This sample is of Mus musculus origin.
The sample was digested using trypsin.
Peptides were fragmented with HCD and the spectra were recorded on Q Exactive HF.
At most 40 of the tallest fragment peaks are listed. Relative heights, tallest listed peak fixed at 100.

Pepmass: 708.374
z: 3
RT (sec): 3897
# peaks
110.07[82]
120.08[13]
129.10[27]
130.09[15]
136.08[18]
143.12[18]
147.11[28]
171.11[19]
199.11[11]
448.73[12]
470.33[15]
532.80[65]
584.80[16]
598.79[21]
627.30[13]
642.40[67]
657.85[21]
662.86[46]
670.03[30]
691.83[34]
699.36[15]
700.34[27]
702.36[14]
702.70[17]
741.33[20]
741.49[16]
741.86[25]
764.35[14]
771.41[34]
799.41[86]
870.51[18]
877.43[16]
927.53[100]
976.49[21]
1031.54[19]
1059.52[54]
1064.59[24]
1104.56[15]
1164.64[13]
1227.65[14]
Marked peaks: {"642.40": "y6", "870.51": "y8", "927.53": "y9", "1064.59": "y10", "532.80": "y10++", "1227.65": "y11", "662.86": "y12++", "670.03": "y20+++", "700.34": "b8", "799.41": "b9", "448.73": "b10++", "1059.52": "b11", "598.79": "b12++", "691.83": "b14++", "771.41": "a9", "1031.54": "a11", "110.07": "imm(H)", "136.08": "imm(Y)"}
Proposed peptides:
1. DARAASAGVPYHGEVPVSLAR | very likely, 90%
Modifications: none
Formula: C92H147N29O29
Calculated mass: 2122.0919 Da
Intensity explained: 66%
Cleavages seen: 9 of 20
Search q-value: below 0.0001
From protein: Spectrin beta chain (Sptbn2, Q68FG2)
Residues: 2260-2280
Neutral mass: 2122.100 Da
Residues the ladder does not order: A2-G8, P16-R21